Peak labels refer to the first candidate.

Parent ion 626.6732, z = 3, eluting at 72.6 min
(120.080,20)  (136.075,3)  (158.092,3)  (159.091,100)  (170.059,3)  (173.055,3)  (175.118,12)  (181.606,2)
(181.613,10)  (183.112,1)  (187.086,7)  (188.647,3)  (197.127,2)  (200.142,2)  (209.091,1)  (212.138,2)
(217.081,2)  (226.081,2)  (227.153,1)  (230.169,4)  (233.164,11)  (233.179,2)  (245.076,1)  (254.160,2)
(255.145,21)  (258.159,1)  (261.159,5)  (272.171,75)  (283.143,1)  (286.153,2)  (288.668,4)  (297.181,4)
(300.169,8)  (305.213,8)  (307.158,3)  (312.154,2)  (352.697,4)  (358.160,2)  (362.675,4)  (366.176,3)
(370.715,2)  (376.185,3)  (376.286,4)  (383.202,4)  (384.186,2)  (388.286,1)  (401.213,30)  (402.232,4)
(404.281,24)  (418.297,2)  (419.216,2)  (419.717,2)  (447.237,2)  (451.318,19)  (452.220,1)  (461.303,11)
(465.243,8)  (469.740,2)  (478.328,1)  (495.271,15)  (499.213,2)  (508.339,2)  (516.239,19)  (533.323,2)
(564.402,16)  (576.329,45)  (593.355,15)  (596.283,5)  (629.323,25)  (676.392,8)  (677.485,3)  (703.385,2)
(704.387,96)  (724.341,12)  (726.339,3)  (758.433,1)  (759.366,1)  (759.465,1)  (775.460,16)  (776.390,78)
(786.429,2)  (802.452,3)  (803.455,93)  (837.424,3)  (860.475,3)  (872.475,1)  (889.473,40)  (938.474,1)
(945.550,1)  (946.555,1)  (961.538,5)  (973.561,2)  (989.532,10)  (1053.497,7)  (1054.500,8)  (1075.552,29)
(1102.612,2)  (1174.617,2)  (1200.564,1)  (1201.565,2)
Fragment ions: 175.118 y1 | 272.171 y2 | 401.213 y3 | 516.239 y4 | 629.323 y5 | 776.390 y6 | 889.473 y7 | 1075.552 y8 | 1174.617 y9 | 404.281 b1 | 461.303 b2 | 576.329 b3 | 704.387 b4 | 803.455 b5 | 989.532 b6 | 1102.612 b7 | 158.092 y1-NH3 | 254.160 y2-H2O | 255.145 y2-NH3 | 383.202 y3-H2O | 384.186 y3-NH3 | 499.213 y4-NH3 | 759.366 y6-NH3 | 786.429 b5-NH3 | 376.286 a1 | 676.392 a4 | 775.460 a5 | 961.538 a6 | 173.055 internal GD | 217.081 internal DE-CO | 233.164 internal LF-CO | 245.076 internal DE | 258.159 internal VW-CO | 261.159 internal LF | 286.153 internal VW | 300.169 internal WL | 358.160 internal IDE | 376.185 internal FID | 447.237 internal WLF | 120.080 immonium F | 159.091 immonium W | 305.213 cleaved tag
Likeliest peptide: (+304.21)-VGDQVWLFIDEPR
Reliability: high
Close rivals: n/a
Modified residues: a TMTpro tag on the N-terminus
Calculated mass: 1877.0008 Da
Matched intensity: 78%
Bonds covered: 12 of 12
From protein: Alanine--tRNA ligase, cytoplasmic (AARS1, P49588)
Measured neutral mass: 1876.998 Da
Order taken from the database: none
Likely interfering peptide: (+304.21)-C(+57.02)MQLTDFILK(+304.21), 3+, precursor 626.35. Ions: 451.318 y1 | 564.402 y2 | 596.283 b2 | 677.485 y3 | 724.341 b3 | 837.424 b4 | 938.474 b5 | 1053.497 b6 | 1200.564 b7

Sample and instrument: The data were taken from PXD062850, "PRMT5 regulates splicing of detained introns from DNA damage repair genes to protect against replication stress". This one is from Homo sapiens. Sample conditions: material: Merkel cell carcinoma cells. Enzymatic digestion was performed using trypsin. Instrument and fragmentation method: Orbitrap Eclipse, HCD.